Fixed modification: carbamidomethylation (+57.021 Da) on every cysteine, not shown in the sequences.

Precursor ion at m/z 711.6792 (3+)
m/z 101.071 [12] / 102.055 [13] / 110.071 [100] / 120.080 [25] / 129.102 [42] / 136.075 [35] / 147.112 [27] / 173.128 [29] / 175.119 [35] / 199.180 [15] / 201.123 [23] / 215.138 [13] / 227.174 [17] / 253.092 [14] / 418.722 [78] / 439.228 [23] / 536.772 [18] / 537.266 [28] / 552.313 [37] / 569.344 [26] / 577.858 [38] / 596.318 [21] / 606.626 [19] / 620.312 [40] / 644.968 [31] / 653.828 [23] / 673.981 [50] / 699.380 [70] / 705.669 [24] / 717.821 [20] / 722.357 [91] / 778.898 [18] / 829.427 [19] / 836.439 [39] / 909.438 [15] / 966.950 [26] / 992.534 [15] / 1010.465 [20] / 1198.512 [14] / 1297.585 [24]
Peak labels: {"y1": 175.119, "y3": 439.228, "y4": 552.313, "y5": 699.380, "y6": 836.439, "y6++": 418.722, "y8": 992.534, "y11++": 596.318, "y12++": 653.828, "y13++": 722.357, "y14++": 778.898, "y15++": 829.427, "y16++": 909.438, "y16+++": 606.626, "y17++": 966.950, "y17+++": 644.968, "y18++": 1010.465, "y18+++": 673.981, "b2": 201.123, "b12": 1198.512, "b13": 1297.585, "b14++": 717.821, "a2": 173.128, "precursor-H2O+++": 705.669, "internal TI": 215.138, "internal HD": 253.092, "Imm-H": 110.071, "Imm-F": 120.080, "Imm-Y": 136.075}
Sequences that fit:
1) LSDCTIHDGAAGVHFIYTR	99%
Chemical formula: C93H141N27O29S; Calculated mass: 2132.0109 Da; Intensity explained: 78%; Protein: Heterogeneous nuclear ribonucleoprotein F (HNRNPF, P52597); Residues: 31-49; Taxon: Homo sapiens; Precursor neutral mass: 2132.016 Da; Order not shown by the fragments: G9-A11, Y17-T18

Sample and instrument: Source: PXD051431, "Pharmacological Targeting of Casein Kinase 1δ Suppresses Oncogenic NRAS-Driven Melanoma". The origin of the sample is Homo sapiens. Experimental condition: material: cells; treatment: bait: FLAG-S-USP46; extract: tandem affinity purification (anti-FLAG then S-protein). Cleavage enzyme: trypsin. Fragment spectra were generated by HCD and measured on Q Exactive.